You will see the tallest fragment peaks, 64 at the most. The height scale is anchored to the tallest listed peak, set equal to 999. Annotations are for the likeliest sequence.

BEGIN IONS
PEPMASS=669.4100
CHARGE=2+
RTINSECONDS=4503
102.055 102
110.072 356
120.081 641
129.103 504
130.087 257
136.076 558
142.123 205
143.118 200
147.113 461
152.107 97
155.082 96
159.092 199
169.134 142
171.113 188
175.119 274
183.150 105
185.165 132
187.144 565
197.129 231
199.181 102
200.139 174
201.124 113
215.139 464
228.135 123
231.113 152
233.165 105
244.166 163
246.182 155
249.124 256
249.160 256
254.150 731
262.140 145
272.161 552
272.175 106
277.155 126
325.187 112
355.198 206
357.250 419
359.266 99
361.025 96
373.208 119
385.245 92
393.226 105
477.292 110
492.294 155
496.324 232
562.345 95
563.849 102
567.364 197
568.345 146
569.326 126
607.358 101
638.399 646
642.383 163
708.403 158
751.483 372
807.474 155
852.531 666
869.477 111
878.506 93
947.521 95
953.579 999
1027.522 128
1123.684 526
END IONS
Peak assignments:
147.113  y1+ +K
246.182  y2+ +V
359.266  y3+ +L
496.324  y4+ +H
567.364  y5+ +A
638.399  y6+ +A
751.483  y7+ +I
852.531  y8+ +T
953.579  y9+ +T
477.292  y9++
1123.684  y11+ +GL
562.345  y11++
215.139  b2+ +LT
272.161  b3+ +G
385.245  b4+ +L
129.103  y1-H2O+
130.087  y1-NH3+
197.129  b2-H2O+
254.150  b3-H2O+
569.326  b6-H2O+
187.144  a2+
244.166  a3+
357.250  a4+
143.118  GL-CO internal
171.113  GL internal
373.208  TGLT internal
393.226  IAAH internal
110.072  imm H
Candidates, best first:
* LTGLTTIAAHLVK, confident
Mods: none
Chemical formula: C61H108N16O17
Theoretical neutral mass: 1336.8078 Da
Explained intensity: 61%
Cleavages seen: 11 of 12
Source protein: Eukaryotic translation elongation factor 1 epsilon-1 (EEF1E1, O43324)
Residues: 41-53
Species: Homo sapiens
Precursor neutral mass: 1336.805 Da
Order not fixed by the main ion series: L1-T2

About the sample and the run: The sample was prepared from Homo sapiens. Sample conditions: material: bladder tissue; method: LC-MS/MS, Q Exactive HF. Spectra were acquired by HCD fragmentation.